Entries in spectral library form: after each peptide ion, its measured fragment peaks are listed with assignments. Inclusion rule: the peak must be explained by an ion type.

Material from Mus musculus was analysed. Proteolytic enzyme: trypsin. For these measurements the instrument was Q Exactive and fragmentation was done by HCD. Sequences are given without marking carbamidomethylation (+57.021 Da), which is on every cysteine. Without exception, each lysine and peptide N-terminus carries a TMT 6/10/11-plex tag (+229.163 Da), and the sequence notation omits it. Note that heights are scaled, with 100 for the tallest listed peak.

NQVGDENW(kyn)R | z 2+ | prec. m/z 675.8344
112.087   15 "Imm-R-NH3"
158.093   21 "y1-NH3"
175.119   61 "y1"
230.170   100 "cleaved tag"
316.218   12 "a1"
344.213   56 "b1"
348.167   34 "y2-NH3"
444.277   28 "a2"
472.272   74 "b2"
479.237   33 "y3"
543.346   18 "a3"
571.341   33 "b3"
608.279   83 "y4"
628.364   15 "b4"
743.389   62 "b5"
780.328   14 "y6"
872.433   19 "b6"
986.473   14 "b7"
Probability correct: 90%

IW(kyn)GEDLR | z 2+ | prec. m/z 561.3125
112.087   3 "Imm-R-NH3"
157.109   2 "y1-H2O"
158.093   9 "y1-NH3"
175.119   34 "y1"
230.170   37 "cleaved tag"
270.193   2 "y2-H2O"
271.177   11 "y2-NH3"
288.203   100 "y2"
315.260   13 "a1"
343.255   13 "b1"
403.230   2 "y3"
533.329   5 "b2"
590.350   3 "b3"
691.397   3 "a4"
719.393   6 "b4"
762.342   3 "y6-NH3"
779.366   1 "y6"
816.409   2 "b5-H2O"
834.420   20 "b5"
Probability correct: 90%

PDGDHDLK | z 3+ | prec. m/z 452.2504
110.072   100 "Imm-H"
230.170   36 "cleaved tag"
376.182   11 "b5(2+)"
376.276   41 "y1"
433.696   19 "b6(2+)"
442.250   26 "b2"
489.360   40 "y2"
604.386   18 "y3"
614.298   67 "b4"
Probability correct: 99%

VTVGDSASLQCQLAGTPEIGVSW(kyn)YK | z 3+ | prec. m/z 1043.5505
101.072   19 "Imm-Q"
133.043   31 "Imm-C(cam)"
199.108   47 "internal TP"
227.103   100 "internal PE"
230.170   70 "cleaved tag"
242.150   36 "internal LQ"
289.097   98 "internal QC"
329.239   43 "b1"
340.187   25 "internal PEI"
376.276   76 "y1"
402.181   30 "internal LQC"
430.287   33 "b2"
529.356   41 "b3"
539.340   62 "y2"
701.404   93 "b5"
729.414   29 "y3"
770.424   18 "b6-H2O"
788.436   38 "b6"
816.446   89 "y4"
841.462   18 "b7-H2O"
859.473   60 "b7"
928.495   90 "b8-H2O"
946.505   78 "b8"
972.536   57 "y6"
1041.579   31 "b9-H2O"
1059.590   31 "b9"
1187.649   38 "b10"
1311.714   25 "y9"
Probability correct: 90%